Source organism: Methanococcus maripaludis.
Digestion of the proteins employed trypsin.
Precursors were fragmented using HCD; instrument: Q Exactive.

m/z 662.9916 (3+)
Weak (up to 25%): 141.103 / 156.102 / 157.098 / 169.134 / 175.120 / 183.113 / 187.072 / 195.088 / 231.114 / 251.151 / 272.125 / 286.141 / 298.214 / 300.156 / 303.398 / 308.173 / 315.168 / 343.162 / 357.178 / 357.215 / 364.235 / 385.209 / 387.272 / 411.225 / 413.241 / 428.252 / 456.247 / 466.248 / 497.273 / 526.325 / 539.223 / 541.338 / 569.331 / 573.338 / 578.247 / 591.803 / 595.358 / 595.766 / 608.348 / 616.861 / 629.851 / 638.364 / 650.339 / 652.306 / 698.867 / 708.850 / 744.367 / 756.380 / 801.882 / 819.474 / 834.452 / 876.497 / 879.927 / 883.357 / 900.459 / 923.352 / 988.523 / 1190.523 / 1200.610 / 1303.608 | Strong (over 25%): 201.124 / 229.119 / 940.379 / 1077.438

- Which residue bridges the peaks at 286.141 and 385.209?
  Taking the difference yields 99.068, in agreement with valine (V), residue mass 99.068.

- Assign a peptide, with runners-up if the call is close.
  1. DIGVDAIILHGPSGC(cam)C(cam)FR 0.99

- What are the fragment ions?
  157.098  internal-GV
175.120  y1
187.072  internal-DA
195.088  internal-HG
201.124  a2
229.119  b2
251.151  internal-LH
272.125  internal-GVD
286.141  b3
298.214  internal-AII
300.156  internal-DAI
308.173  internal-LHG
343.162  internal-GVDA
357.215  a4
364.235  internal-ILH
385.209  b4
413.241  internal-DAII
539.223  y9++
595.766  y10++
652.306  y11++
708.850  y12++
744.367  y13++
801.882  y14++
879.927  y16++
883.357  y7
923.352  y8-NH3
940.379  y8
1077.438  y9
1190.523  y10
1303.608  y11

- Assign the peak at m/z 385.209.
  It is b4 at m/z 385.209: the first 4 residues (DIGV), charge 1+.

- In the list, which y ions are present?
  y1, y7, y8, y9, y10, y11, y12, y13, y14 and y16.

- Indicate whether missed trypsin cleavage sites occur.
  No missed cleavages.